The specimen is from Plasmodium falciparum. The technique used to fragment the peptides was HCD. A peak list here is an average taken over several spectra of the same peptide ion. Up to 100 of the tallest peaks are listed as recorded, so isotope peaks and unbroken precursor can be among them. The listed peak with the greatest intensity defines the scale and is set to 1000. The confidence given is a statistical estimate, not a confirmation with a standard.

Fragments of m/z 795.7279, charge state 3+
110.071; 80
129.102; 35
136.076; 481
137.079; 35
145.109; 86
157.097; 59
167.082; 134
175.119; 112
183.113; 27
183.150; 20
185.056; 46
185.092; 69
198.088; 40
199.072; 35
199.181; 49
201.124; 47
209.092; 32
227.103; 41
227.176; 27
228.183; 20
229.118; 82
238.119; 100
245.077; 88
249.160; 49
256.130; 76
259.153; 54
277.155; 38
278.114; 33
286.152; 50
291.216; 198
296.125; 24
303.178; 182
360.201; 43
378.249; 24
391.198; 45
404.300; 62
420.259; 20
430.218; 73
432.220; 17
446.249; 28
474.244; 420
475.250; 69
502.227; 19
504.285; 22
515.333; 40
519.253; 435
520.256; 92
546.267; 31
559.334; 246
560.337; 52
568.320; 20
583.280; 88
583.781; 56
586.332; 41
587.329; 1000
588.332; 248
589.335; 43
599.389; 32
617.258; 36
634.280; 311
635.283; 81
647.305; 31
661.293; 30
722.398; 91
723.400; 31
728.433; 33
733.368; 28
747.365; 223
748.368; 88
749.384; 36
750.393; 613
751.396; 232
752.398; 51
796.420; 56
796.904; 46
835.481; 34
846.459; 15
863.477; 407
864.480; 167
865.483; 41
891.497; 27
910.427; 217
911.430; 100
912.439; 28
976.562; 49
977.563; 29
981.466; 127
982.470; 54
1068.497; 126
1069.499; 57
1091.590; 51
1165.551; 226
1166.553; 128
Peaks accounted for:
175.119 → y1
303.178 → y2
432.220 → y3
519.253 → y4
634.280 → y5
747.365 → y6
910.427 → y7
981.466 → y8
1068.497 → y9
1165.551 → y10
583.280 → y10++
259.153 → b1
360.201 → b2
474.244 → b3
587.329 → b4
750.393 → b5
863.477 → b6
976.562 → b7
1091.590 → b8
286.152 → y2-NH3
502.227 → y4-NH3
617.258 → y5-NH3
733.368 → b5-NH3
446.249 → a3
559.334 → a4
722.398 → a5
835.481 → a6
157.097 → int. PS-CO
167.082 → int. PS-H2O
185.092 → int. PS
199.181 → int. LI-CO
201.124 → int. ID-CO
209.092 → int. EP-H2O
227.103 → int. EP
227.176 → int. LI
229.118 → int. ID
238.119 → int. PSA-H2O
245.077 → int. DE
249.160 → int. IY-CO
256.130 → int. PSA
277.155 → int. IY
391.198 → int. NIY
504.285 → int. NIYL
647.305 → int. PSAYLD
136.076 → Imm-Y
145.109 → intact tag
137.079 → Imm-Y iso1
475.250 → b3 iso1
520.256 → y4 iso1
560.337 → a4 iso1
583.781 → y10++ iso1
588.332 → b4 iso1
589.335 → b4 iso2
635.283 → y5 iso1
723.400 → a5 iso1
748.368 → y6 iso1
749.384 → y6 iso2
751.396 → b5 iso1
752.398 → b5 iso2
864.480 → b6 iso1
865.483 → b6 iso2
911.430 → y7 iso1
912.439 → y7 iso2
977.563 → b7 iso1
982.470 → y8 iso1
1069.499 → y9 iso1
1166.553 → y10 iso1
Suggested sequence: (itraq4)-NTNIYLIDEPSAYLDSEQR
Certainty: almost certain
PTMs: an iTRAQ 4-plex tag on the N-terminus
Calculated monoisotopic mass: 2384.1618 Da
Share of listed intensity explained: 89%
Cleavages seen: 18 of 18
Residues the ladder does not order: none